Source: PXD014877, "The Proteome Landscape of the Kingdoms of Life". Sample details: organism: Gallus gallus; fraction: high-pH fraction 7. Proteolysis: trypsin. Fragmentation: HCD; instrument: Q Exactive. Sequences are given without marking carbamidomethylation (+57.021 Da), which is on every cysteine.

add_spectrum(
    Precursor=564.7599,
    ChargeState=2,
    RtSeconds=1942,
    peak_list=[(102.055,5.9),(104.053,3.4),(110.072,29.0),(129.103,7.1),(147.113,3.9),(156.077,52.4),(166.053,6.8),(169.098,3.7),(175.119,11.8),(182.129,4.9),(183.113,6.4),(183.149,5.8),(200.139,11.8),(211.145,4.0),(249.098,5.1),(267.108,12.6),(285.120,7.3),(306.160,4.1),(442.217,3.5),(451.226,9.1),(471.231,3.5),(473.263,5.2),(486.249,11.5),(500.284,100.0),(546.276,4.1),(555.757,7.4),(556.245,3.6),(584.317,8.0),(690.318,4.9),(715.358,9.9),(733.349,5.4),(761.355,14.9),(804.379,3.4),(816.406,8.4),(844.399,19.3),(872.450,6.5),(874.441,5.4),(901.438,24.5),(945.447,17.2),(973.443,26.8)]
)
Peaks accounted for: y1+ +H (156.077) | y2+ +E (285.120) | b4+ (471.231) | b5+ +L (584.317) | b6+ +M (715.358) | b7+ +E (844.399) | b8+ +E (973.443) | y2-H2O+ (267.108) | a7+ (816.406) | a8+ (945.447) | p-H2O++ (555.757) | p-NH3++ (556.245) | imm(E) (102.055) | imm(M) (104.053) | imm(H) (110.072)
Candidate: RDQALMEEH (confident, 99%)
Modifications: none
Formula: C45H73N15O17S
Calculated monoisotopic mass: 1127.5030 Da
Matched intensity: 44%
Bonds covered: 5 of 8
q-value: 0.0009
Residues whose order the peaks leave open: R1-A4